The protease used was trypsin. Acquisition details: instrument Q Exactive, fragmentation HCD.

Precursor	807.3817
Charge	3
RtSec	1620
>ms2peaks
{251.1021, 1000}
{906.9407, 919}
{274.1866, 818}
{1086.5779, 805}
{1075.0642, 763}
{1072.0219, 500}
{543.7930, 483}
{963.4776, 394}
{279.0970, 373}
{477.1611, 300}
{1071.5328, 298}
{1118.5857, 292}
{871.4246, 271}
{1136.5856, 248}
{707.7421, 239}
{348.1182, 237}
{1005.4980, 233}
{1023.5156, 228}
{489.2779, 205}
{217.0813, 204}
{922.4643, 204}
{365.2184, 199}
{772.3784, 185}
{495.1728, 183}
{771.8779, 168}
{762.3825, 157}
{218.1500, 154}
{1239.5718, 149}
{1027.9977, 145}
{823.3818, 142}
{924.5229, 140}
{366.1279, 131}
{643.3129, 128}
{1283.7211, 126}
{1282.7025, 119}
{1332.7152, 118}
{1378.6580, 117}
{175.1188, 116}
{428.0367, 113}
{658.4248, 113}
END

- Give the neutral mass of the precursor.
  The neutral mass is 2419.123 Da, from (m/z − 1.00728) × 3.

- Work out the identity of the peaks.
  217.0813 (int SE), 218.1500 (y2), 251.1021 (a2), 279.0970 (b2), 348.1182 (b3-H2O), 365.2184 (y3), 366.1279 (b3), 477.1611 (b4-H2O), 495.1728 (b4), 762.3825 (y6), 771.8779 (y13^2), 772.3784 (b14^2), 871.4246 (y15^2), 906.9407 (y16^2), 963.4776 (y17^2), 1027.9977 (y18^2), 1071.5328 (y19^2), 1239.5718 (y11), 1378.6580 (y12-NH3)

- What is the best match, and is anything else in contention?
  DYSEIAQAFRPGHADYAYFAK 0.99

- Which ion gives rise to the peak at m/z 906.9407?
  Identity of m/z 906.9407: y16^2 - the last 16 residues (AQAFRPGHADYAYFAK), charge 2+.